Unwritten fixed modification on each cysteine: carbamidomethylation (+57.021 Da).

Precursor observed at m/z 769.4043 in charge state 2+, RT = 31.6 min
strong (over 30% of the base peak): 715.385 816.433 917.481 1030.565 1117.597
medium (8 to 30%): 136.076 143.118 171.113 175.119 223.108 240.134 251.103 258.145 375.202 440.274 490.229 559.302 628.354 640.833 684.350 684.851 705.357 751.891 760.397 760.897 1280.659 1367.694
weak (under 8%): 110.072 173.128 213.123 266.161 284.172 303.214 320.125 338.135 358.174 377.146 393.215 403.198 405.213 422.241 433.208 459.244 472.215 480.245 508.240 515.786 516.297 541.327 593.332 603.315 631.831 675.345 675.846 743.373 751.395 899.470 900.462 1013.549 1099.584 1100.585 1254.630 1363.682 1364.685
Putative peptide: GLSYSLTTSSTHKR
Probability correct: 0.99
Chemical formula: C65H108N20O23
Explained intensity: 87%
Cleavages seen: 11 of 13
Source protein: Ras-related protein Rab-40A-like (RAB40AL, P0C0E4)
Species: Homo sapiens
Measured neutral mass: 1536.794 Da
Residues the ladder does not order: G1-L2, S10-T11
Peaks accounted for:
mz,ion
175.119,y1
303.214,y2
440.274,y3
628.354,y5
715.385,y6
816.433,y7
917.481,y8
459.244,y8++
1030.565,y9
515.786,y9++
1117.597,y10
559.302,y10++
1280.659,y11
640.833,y11++
1367.694,y12
684.350,y12++
171.113,b2
258.145,b3
508.240,b5
1363.682,b13
899.470,y8-H2O
900.462,y8-NH3
1099.584,y10-H2O
631.831,y11-H2O++
675.345,y12-H2O++
240.134,b3-H2O
403.198,b4-H2O
490.229,b5-H2O
603.315,b6-H2O
143.118,a2
480.245,a5
760.397,p-H2O++
223.108,int SY-CO
251.103,int SY
266.161,int HK
320.125,int SYS-H2O
338.135,int SYS
110.072,immonium H
136.076,immonium Y
675.846,y12-H2O++ M+1
684.851,y12++ M+1
760.897,p-H2O++ M+1
1100.585,y10-H2O M+1
1364.685,b13 M+1

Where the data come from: The sample under study is from Homo sapiens. The protein sample was treated with trypsin for digestion. The fragments were produced by HCD.